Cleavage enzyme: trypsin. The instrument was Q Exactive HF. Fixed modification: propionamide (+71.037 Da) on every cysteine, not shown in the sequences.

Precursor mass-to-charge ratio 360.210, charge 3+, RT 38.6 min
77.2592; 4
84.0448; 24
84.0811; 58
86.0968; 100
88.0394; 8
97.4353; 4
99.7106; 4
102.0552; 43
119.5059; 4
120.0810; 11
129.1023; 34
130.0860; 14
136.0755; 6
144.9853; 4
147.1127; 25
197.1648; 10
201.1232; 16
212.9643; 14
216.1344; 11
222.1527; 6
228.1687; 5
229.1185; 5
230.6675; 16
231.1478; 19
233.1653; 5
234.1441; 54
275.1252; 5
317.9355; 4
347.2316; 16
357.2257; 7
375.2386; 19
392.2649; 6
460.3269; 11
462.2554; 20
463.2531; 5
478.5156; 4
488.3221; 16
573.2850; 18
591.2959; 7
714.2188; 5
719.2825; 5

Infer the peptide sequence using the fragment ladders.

For precursor m/z 360.210 and charge 3+: neutral mass 1077.608 Da.

In the y series, reading runs from the C-terminus and begins at water plus a proton (19.018):
y1 147.1127: +128.0949 = K
y2 234.1441: +87.0314 = S
y3 347.2316: +113.0875 = L/I
y4 462.2554: +115.0238 = D
y5 591.2959: +129.0405 = E
Delta mass, final y ion to intact peptide (MH+): 487.32 = an unread stretch

b-ion series, N-terminus onward, starting at 1.007 (a proton):
b2 228.1687: +227.1614 = a gap (could be K + V, in either order)
b3 375.2386: +147.0699 = F
b4 488.3221: +113.0835 = L/I

These singly charged ions give only part of the sequence: (227.1614 Da)FLEDLSK. L is written for L/I.

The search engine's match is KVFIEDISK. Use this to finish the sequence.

The gap of 227.1614 is KV, calculated 227.163.
Total: 1077.607 Da calculated, 1077.608 Da from the precursor.

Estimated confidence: 99%
Fragment assignments:
84.0448,immonium E-H2O
84.0811,immonium K-NH3
86.0968,immonium L/I
88.0394,immonium D
102.0552,immonium E
120.0810,immonium F
129.1023,y1-H2O
130.0860,y1-NH3
147.1127,y1
201.1232,IS internal
216.1344,y2-H2O
228.1687,b2
229.1185,DI internal
234.1441,y2
347.2316,y3
357.2257,b3-H2O
375.2386,b3
460.3269,a4
462.2554,y4
488.3221,b4
573.2850,y5-H2O
591.2959,y5